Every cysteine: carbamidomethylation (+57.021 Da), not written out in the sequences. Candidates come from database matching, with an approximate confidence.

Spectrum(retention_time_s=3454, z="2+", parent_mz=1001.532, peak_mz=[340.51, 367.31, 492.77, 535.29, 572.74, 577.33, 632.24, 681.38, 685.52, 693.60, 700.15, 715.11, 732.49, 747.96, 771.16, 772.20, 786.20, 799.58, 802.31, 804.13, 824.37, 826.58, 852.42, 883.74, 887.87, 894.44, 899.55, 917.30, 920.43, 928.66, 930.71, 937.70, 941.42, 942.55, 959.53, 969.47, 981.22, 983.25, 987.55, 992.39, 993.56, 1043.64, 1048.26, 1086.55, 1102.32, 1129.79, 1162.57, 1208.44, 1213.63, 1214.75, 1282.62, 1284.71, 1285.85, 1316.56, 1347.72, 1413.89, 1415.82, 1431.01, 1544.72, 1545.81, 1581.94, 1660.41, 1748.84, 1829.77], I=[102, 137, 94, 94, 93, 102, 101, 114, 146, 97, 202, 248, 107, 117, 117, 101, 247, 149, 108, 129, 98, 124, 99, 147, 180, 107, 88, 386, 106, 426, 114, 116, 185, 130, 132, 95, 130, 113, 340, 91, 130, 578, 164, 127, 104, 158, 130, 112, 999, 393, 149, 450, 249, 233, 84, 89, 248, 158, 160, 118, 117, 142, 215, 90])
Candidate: NLTEEMAGLDENIAK(+6)LTK(+6) 99%
Monoisotopic mass: 2001.0491 Da
Explained intensity: 44%
Backbone bonds with an ion: 10 of 17
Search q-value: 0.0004
Measured neutral mass: 2001.049 Da
Assigned peaks: y3 = 367.31, y6 = 685.52, y7 = 799.58, y8 = 928.66, y9 = 1043.64, y11 = 1213.63, y12 = 1284.71, y13 = 1415.82, y14 = 1544.72, b9 = 959.53, b16 = 1748.84, b7-H2O = 771.16, b9-H2O = 941.42, precursor-H2O^2+ = 992.39, b9-H2O isotope = 942.55, y11 isotope = 1214.75, y12 isotope = 1285.85, y14 isotope = 1545.81

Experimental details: Material from Mus musculus was analysed. Sample details: treatment: pulsed SILAC heavy lysine diet. The peptides result from digestion with trypsin. These are CID spectra. The fragment scans are low resolution (about ±0.5 m/z).